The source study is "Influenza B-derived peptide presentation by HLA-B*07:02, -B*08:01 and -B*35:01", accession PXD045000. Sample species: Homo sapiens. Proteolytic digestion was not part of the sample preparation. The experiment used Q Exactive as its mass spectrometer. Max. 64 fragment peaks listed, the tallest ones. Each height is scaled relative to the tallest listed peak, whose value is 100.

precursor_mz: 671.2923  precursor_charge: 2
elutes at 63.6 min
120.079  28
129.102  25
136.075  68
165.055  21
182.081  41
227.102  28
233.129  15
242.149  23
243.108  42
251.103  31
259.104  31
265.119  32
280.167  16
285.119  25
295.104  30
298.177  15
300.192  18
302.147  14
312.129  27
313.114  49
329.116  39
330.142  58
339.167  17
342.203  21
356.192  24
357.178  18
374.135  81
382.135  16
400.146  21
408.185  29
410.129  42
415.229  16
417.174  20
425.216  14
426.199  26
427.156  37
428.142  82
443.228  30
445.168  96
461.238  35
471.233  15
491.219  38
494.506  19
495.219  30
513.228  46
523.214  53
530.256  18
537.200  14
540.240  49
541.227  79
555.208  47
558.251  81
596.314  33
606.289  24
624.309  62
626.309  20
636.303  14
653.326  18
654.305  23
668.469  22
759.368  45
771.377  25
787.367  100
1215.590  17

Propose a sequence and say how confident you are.
#1 YPSLYYPEM(+15.99)Y (99%)

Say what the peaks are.
- 182.081: y1 +Y
- 329.116: y2 +M(+15.99)
- 555.208: y4 +PE
- 461.238: b4
- 624.309: b5 +Y
- 787.367: b6 +Y
- 265.119: y2-CH4SO
- 537.200: y4-H2O
- 330.142: b3-H2O
- 443.228: b4-H2O
- 606.289: b5-H2O
- 233.129: a2
- 759.368: a6
- 280.167: int(PSL-H2O)
- 298.177: int(PSL)
- 374.135: int(PEM(+15.99))
- 136.075: imm Y

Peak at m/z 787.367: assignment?
The peak at m/z 787.367 is assigned to b6, which represents the first 6 residues (YPSLYY), charge 1+.

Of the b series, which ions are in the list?
b4, b5 and b6.